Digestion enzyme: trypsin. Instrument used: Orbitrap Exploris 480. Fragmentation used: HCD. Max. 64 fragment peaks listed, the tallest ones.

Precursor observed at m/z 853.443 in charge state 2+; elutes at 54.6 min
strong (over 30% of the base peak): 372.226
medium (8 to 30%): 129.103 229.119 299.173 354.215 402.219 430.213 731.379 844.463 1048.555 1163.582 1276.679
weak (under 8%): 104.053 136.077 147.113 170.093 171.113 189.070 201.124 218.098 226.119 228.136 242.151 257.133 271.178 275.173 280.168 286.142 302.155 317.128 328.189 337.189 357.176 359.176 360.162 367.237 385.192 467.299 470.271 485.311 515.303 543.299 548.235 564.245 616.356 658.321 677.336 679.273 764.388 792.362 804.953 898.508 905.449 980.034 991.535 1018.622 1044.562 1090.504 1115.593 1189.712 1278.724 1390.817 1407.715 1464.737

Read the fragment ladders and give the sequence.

The precursor sits at m/z 853.443 with charge 2+, so the neutral mass is 1704.871 Da.

Start at 19.018 (water plus a proton) and follow the y series from the C-terminus:
y1 147.113: +128.095 = K
y ion 275.173: +128.060 = a gap that could be Q, or A + G
y ion 372.226: +97.053 = P
y ion 485.311: +113.085 = L/I
y ion 616.356: +131.045 = M
y ion 731.379: +115.023 = D
y ion 844.463: +113.084 = L/I
y ion 991.535: +147.072 = F
y ion 1048.555: +57.020 = G
y ion 1163.582: +115.027 = D
y ion 1276.679: +113.097 = L/I
y ion 1407.715: +131.036 = M
y ion 1464.737: +57.022 = G
From the final y ion to the full peptide (MH+): 241.14 = a gap that could be L/I + Q

Stepping through the b ions from the N-terminus, beginning from a proton (1.007):
b ion 242.151: +241.144 = a gap that could be L/I + Q
b ion 299.173: +57.022 = G
b ion 430.213: +131.040 = M
b ion 543.299: +113.086 = L/I
b ion 658.321: +115.022 = D

Sequence with mass gaps: (241.144 Da)GMLDGFLDMLP(128.060 Da)K. L = Leu or Ile.

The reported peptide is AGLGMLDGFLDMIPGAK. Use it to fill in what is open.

241.144 = AGL (calculated 241.143)
128.060 = GA (calculated 128.059)
Whole peptide: calculated 1704.858 Da, measured 1704.871.

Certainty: 0.99
Peaks accounted for:
* 147.113 = y1
* 275.173 = y3
* 372.226 = y4
* 485.311 = y5
* 616.356 = y6
* 731.379 = y7
* 844.463 = y8
* 991.535 = y9
* 1048.555 = y10
* 1163.582 = y11
* 1276.679 = y12
* 1407.715 = y13
* 1464.737 = y14
* 242.151 = b3
* 299.173 = b4
* 430.213 = b5
* 543.299 = b6
* 658.321 = b7
* 129.103 = y1-H2O
* 201.124 = y2-NH3
* 354.215 = y4-H2O
* 271.178 = a4
* 402.219 = a5
* 515.303 = a6
* 171.113 = GL internal
* 189.070 = GM internal
* 226.119 = PGA internal
* 228.136 = GLG internal
* 229.119 = LD internal
* 286.142 = LDG internal
* 302.155 = LGM internal
* 359.176 = GLGM internal
* 360.162 = MLD internal
* 104.053 = M immonium